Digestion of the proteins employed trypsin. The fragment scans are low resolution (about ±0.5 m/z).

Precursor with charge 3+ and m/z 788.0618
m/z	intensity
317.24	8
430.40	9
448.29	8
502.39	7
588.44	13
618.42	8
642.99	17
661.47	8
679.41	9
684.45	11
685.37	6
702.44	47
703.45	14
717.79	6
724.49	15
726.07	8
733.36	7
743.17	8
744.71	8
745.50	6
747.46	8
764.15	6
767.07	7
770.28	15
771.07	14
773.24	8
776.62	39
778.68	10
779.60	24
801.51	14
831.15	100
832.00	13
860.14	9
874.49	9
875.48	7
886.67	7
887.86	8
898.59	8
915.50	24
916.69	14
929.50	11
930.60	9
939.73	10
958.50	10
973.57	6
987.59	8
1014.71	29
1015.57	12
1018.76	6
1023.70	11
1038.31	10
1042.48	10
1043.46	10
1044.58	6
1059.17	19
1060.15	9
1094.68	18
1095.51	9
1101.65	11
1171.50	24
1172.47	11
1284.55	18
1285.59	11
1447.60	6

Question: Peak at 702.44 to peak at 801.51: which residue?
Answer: The separation is 99.07, consistent with valine (V) at residue mass 99.07.

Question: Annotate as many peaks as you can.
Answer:
mz,ion
317.24,y3 +AAR
430.40,y4 +I
588.44,y6 +GT
702.44,y7 +N
801.51,y8 +V
915.50,y9 +N
717.79,y13++
743.17,b7
929.50,b8 +W
1042.48,b9 +I
1171.50,b10 +E
1284.55,b11 +L
642.99,b11++
1447.60,b12 +Y
724.49,b12++
831.15,b14++ +NV
887.86,b15++ +N
1023.70,b18++ +GTI
1059.17,b19++ +A
1094.68,b20++ +A
684.45,y7-H2O
898.59,y9-NH3
973.57,y17-H2O++
703.45,y7 13C
1172.47,b10 13C
1285.59,b11 13C

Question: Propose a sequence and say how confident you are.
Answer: IGVEDNDWIELYNVNGTIAAR
How sure: 99%

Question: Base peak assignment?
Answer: The peak at m/z 831.15 is the ion b14++, which here means the first 14 residues (IGVEDNDWIELYNV), charge 2+.